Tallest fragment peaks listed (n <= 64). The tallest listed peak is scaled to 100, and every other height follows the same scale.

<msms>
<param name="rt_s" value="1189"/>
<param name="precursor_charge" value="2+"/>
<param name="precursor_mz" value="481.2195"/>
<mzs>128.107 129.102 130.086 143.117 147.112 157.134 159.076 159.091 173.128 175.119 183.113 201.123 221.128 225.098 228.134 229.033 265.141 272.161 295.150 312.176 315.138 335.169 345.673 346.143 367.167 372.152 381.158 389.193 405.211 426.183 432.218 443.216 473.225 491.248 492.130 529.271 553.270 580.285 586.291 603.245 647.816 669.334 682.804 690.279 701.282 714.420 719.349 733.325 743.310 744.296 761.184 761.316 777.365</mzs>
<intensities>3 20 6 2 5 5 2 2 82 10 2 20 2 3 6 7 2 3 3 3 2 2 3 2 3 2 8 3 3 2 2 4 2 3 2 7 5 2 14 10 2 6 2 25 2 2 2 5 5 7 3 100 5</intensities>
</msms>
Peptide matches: {"TVASC[Carbamidomethyl]MHR": "very strong, 99%"}
PTMs: carbamidomethylation on C5
Molecular formula: C37H64N14O12S2
Mass error: -2.6 ppm
Share of listed intensity explained: 66%
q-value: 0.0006
Protein match: Calcium/calmodulin-dependent protein kinase type II subunit alpha (CAMK2A, Q9UQM7)
Protein positions: 276-283
Cleavage: one end was not made by the enzyme
Interpreted peaks:
159.076,internal-AS
173.128,a2
175.119,y1
183.113,b2-H2O
201.123,b2
272.161,b3
295.150,y2-NH3
312.176,y2
372.152,y6-H2O++
381.158,y6++
443.216,y3
603.245,y4
690.279,y5
743.310,y6-H2O
744.296,y6-NH3
761.316,y6

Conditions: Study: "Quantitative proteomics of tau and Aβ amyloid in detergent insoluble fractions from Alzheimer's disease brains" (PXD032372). The sample originates from Homo sapiens. Proteins were cut into peptides with trypsin. The spectra come from Orbitrap Eclipse, and fragmentation was by HCD.